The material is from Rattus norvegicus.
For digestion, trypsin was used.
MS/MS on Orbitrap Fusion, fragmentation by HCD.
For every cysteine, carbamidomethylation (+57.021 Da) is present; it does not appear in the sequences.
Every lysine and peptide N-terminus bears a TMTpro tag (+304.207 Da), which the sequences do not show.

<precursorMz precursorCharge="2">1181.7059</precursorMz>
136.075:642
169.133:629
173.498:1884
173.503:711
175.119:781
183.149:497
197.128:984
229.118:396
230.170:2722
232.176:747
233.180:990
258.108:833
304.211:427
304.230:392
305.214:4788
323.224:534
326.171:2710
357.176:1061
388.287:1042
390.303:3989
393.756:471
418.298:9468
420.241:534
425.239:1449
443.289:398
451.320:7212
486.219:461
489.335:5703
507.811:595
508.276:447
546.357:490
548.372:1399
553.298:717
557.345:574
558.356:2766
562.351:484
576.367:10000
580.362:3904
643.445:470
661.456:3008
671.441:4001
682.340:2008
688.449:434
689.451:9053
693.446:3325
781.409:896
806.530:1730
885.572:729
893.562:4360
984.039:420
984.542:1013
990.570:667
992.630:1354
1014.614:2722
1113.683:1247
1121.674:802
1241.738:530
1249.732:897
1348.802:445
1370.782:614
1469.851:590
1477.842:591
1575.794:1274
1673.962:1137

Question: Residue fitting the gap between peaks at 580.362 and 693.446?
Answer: The observed gap, 113.084, agrees with the residue mass of leucine or isoleucine (L/I), 113.084.

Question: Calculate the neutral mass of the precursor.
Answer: 2361.397 Da, obtained as 2 × (m/z − 1.00728).

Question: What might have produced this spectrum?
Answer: IASLPVEVQEVSLLEK - near certain, 99%

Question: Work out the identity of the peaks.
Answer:
| m/z | ion |
|---|---|
| 451.320 | y1 |
| 580.362 | y2 |
| 693.446 | y3 |
| 806.530 | y4 |
| 893.562 | y5 |
| 992.630 | y6 |
| 1121.674 | y7 |
| 1249.732 | y8 |
| 1348.802 | y9 |
| 1477.842 | y10 |
| 1673.962 | y12 |
| 418.298 | b1 |
| 489.335 | b2 |
| 576.367 | b3 |
| 689.451 | b4 |
| 885.572 | b6 |
| 1014.614 | b7 |
| 1113.683 | b8 |
| 1241.738 | b9 |
| 1370.782 | b10 |
| 1469.851 | b11 |
| 562.351 | y2-H2O |
| 558.356 | b3-H2O |
| 671.441 | b4-H2O |
| 390.303 | a1 |
| 548.372 | a3 |
| 661.456 | a4 |
| 169.133 | int. PV-CO |
| 197.128 | int. PV |
| 229.118 | int. VE |
| 258.108 | int. QE |
| 326.171 | int. PVE |
| 357.176 | int. EVQ |
| 425.239 | int. PVEV |
| 486.219 | int. EVQE |
| 553.298 | int. PVEVQ |
| 682.340 | int. PVEVQE |
| 305.214 | whole tag |

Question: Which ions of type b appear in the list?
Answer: b1, b2, b3, b4, b6, b7, b8, b9, b10 and b11.

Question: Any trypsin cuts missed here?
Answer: None were missed.

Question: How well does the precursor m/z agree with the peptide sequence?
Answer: Theory gives m/z 1181.7081; the error is then -1.8 ppm.

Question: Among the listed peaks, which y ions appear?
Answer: y1, y2, y3, y4, y5, y6, y7, y8, y9, y10 and y12.